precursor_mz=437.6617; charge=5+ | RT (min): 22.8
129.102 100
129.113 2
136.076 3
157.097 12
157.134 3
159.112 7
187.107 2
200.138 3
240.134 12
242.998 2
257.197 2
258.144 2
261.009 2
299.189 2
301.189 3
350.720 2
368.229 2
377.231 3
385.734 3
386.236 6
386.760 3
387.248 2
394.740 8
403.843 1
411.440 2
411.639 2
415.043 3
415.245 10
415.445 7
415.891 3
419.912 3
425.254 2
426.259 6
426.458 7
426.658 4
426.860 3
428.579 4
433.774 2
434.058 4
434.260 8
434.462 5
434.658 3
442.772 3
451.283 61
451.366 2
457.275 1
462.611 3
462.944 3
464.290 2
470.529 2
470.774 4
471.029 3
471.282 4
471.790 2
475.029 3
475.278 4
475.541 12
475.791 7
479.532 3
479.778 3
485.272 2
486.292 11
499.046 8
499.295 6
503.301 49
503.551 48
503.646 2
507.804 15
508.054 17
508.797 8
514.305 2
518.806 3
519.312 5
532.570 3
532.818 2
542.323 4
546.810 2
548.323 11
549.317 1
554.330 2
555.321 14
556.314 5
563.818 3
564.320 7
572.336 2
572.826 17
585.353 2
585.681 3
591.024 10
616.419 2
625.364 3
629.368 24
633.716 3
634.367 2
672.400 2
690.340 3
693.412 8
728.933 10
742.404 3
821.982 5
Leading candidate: GVEKKSVAKLQDERTVRKI
Match confidence: 0.99
Also possible: nothing close
Elemental formula: C94H170N30O29 | Backbone bonds with an ion: 14 of 18 | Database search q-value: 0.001 | Measured neutral mass: 2183.272 Da
Peak labels: a2 at 129.102; imm. R at 129.113; b2 at 157.097; internal-SV-CO at 159.112; internal-SV at 187.107; y3-NH3++ at 200.138; internal-KK at 257.197; a3 at 258.144; y7+++ at 301.189; internal-EKK-H2O at 368.229; internal-EKK at 386.236; y6++ at 386.760; y10+++ at 419.912; y18^5 at 426.259; y18^5 isotope at 426.458; y18^5 2nd isotope at 426.658; y18^5 3rd isotope at 426.860; b12+++ at 428.579; parent-H2O^5 at 434.058; parent-NH3^5 at 434.260; parent-NH3^5 isotope at 434.462; y7-NH3++ at 442.772; y7++ at 451.283; y11+++ at 462.611; y11+++ isotope at 462.944; b9++ at 464.290; internal-KLQD at 485.272; y12+++ at 486.292; y8++ at 508.797; y13+++ at 519.312; b5 at 542.323; y14+++ at 548.323; y9-H2O++ at 563.818; y9-NH3++ at 564.320; y9++ at 572.826; y15+++ at 591.024; y5 at 616.419; b6 at 629.368; y16+++ at 633.716; y11++ at 693.412; y12++ at 728.933; y14++ at 821.982

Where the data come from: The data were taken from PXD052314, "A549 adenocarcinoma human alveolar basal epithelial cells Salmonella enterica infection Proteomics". The study's record names Escherichia coli and Homo sapiens. No enzymatic digestion preceded the measurement of these peptides. The instrument was Orbitrap Exploris 480, and the fragmentation method was HCD.